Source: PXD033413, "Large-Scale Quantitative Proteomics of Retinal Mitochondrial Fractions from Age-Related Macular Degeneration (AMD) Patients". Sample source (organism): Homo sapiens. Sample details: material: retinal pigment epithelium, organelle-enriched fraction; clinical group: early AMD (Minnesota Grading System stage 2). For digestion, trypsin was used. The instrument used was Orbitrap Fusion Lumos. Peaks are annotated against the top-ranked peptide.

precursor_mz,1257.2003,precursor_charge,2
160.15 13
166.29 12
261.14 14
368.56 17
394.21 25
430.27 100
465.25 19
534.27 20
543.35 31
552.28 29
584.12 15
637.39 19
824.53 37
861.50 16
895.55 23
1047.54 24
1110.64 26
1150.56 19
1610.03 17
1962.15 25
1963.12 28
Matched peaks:
430.27 → y4
824.53 → y8
543.35 → y5
552.28 → b7
1110.64 → y11
394.21 → b5
1962.15 → y20
1047.54 → b12
895.55 → y9
534.27 → b7-H2O
465.25 → b6
861.50 → b10
Proposed peptide: PAGPAASPVLADGLSVSQAPAILPVSK, fairly confident
Modified residues: none; Chemical formula: C113H189N29O35; Calculated mass: 2512.3901 Da; Mass error: -1.6 ppm; Share of listed intensity explained: 71%; Backbone bonds with an ion: 10 of 26; Protein: Testis-expressed protein 2 (TEX2, Q8IWB9); Residues: 85-111; Taxon: Homo sapiens; Observed mass: 2512.386 Da; Order taken from the database: P1-A5, P8-L10, A11-D12, G13-V16, S17-Q18, P20-I22, P24-K27